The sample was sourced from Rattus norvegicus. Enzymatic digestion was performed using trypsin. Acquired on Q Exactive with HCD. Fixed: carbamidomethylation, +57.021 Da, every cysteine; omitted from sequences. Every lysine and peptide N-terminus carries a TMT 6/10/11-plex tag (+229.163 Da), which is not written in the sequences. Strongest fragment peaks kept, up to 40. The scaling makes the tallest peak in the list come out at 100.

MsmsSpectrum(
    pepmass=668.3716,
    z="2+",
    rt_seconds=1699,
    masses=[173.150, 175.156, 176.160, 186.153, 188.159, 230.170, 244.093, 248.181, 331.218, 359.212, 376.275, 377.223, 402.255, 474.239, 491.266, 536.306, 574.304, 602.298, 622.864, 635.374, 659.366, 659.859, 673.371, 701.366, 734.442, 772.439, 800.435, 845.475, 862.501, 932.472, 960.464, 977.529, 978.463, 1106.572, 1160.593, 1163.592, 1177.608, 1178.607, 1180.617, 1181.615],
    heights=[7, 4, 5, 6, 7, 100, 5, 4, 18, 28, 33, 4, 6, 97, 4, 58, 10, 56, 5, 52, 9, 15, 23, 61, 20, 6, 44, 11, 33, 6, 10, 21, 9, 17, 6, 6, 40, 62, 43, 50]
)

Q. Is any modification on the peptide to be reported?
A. No, there is none to report.

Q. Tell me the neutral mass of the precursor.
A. The calculation (m/z − 1.00728) × 2 returns 1334.729 Da.

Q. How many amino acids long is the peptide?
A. Length: 7 residues.

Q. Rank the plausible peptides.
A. EDQVVCK [99%]

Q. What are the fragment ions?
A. y1 at 376.275 | y2 at 536.306 | y3 at 635.374 | y4 at 734.442 | y5 at 862.501 | y6 at 977.529 | b1 at 359.212 | b2 at 474.239 | b3 at 602.298 | b4 at 701.366 | b5 at 800.435 | b6 at 960.464 | y5-NH3 at 845.475 | a1 at 331.218 | a3 at 574.304 | a4 at 673.371 | a5 at 772.439 | a6 at 932.472 | precursor-H2O²⁺ at 659.366 | precursor-NH3²⁺ at 659.859 | int. DQ at 244.093 | cleaved tag at 230.170